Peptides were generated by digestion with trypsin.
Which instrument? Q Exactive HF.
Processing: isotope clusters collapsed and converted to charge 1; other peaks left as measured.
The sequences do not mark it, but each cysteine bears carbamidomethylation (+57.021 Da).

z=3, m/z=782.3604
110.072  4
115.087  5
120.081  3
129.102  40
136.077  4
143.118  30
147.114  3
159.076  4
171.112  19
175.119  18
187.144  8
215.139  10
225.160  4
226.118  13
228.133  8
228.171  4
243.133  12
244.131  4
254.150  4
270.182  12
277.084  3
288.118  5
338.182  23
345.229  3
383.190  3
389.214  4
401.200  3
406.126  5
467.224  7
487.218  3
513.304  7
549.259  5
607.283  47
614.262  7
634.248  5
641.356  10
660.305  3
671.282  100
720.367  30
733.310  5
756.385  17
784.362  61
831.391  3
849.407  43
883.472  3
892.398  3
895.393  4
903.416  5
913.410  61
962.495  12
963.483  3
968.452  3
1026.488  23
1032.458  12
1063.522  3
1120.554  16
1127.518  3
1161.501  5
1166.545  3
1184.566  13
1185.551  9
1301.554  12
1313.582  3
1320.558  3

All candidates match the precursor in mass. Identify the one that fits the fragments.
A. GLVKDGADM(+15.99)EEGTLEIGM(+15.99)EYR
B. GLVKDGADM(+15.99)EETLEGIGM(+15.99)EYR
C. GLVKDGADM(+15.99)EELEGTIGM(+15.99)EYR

A = GLVKDGADM(+15.99)EEGTLEIGM(+15.99)EYR.

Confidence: firm
Matched peaks:
m/z 136.077: imm Y
m/z 143.118: a2
m/z 159.076: internal-GT
m/z 171.112: b2
m/z 175.119: y1
m/z 187.144: internal-TL-CO
m/z 215.139: internal-TL
m/z 228.171: internal-VK
m/z 243.133: internal-LE
m/z 244.131: internal-KD
m/z 270.182: b3
m/z 277.084: internal-M(+15.99)E
m/z 288.118: internal-EGT
m/z 338.182: y2
m/z 401.200: internal-EGTL
m/z 406.126: internal-M(+15.99)EE
m/z 467.224: y3
m/z 513.304: b5
m/z 607.283: y5-CH4SO
m/z 614.262: y4
m/z 641.356: b7
m/z 660.305: b13++
m/z 671.282: y5
m/z 720.367: y6-CH4SO
m/z 756.385: b8
m/z 784.362: y6
m/z 849.407: y7-CH4SO
m/z 895.393: y7-H2O
m/z 903.416: b9
m/z 913.410: y7
m/z 962.495: y8-CH4SO
m/z 1026.488: y8
m/z 1032.458: b10
m/z 1120.554: y10-CH4SO
m/z 1127.518: y9
m/z 1161.501: b11
m/z 1166.545: y10-H2O
m/z 1184.566: y10
m/z 1301.554: b13-H2O
m/z 1313.582: y11